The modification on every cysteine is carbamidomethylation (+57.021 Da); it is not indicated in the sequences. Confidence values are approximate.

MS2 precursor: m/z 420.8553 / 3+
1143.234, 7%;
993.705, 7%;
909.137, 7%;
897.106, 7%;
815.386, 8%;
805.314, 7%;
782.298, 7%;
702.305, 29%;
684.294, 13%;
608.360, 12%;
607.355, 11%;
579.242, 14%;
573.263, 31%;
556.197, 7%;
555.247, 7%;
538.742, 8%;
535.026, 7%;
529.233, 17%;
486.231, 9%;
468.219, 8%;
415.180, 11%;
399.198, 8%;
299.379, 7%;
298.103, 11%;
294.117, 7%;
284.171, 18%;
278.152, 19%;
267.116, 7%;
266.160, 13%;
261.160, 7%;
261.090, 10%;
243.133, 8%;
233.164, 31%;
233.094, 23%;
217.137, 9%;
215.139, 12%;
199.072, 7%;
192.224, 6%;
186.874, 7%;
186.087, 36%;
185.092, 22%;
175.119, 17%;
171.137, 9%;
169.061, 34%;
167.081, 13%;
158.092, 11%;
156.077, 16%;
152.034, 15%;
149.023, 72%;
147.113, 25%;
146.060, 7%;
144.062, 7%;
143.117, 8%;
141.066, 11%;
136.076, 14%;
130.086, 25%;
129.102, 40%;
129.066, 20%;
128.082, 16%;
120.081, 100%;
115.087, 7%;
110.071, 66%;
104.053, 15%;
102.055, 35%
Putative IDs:
1. GQEMIESSDHK 0.99
Mods: none
Formula: C50H81N15O21S
Theoretical neutral mass: 1259.5452 Da
Intensity explained: 43%
Bond coverage: 8 of 10
From protein: Trifunctional enzyme subunit alpha, mitochondrial (Bm2467, A0A0H5S3R4)
Protein positions: 49-59
Organism: Brugia malayi
Fragment assignments:
147.11,y1 +K
284.17,y2 +H
399.20,y3 +D
486.23,y4 +S
573.26,y5 +S
702.31,y6 +E
815.39,y7 +I
186.09,b2 +GQ
129.10,y1-H2O
130.09,y1-NH3
266.16,y2-H2O
468.22,y4-H2O
555.25,y5-H2O
684.29,y6-H2O
529.23,y9-H2O++
169.06,b2-NH3
298.10,b3-NH3
158.09,a2
415.18,precursor-NH3+++
102.06,imm E
104.05,imm M
110.07,imm H

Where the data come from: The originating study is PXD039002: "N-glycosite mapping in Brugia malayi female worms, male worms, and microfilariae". Source species: Brugia malayi. The sample: material: whole worms; time: adult male; treatment: PNGase F deglycosylation in 18O water; extract: total tryptic peptides (no enrichment). Protease used: trypsin. Spectra from Q Exactive.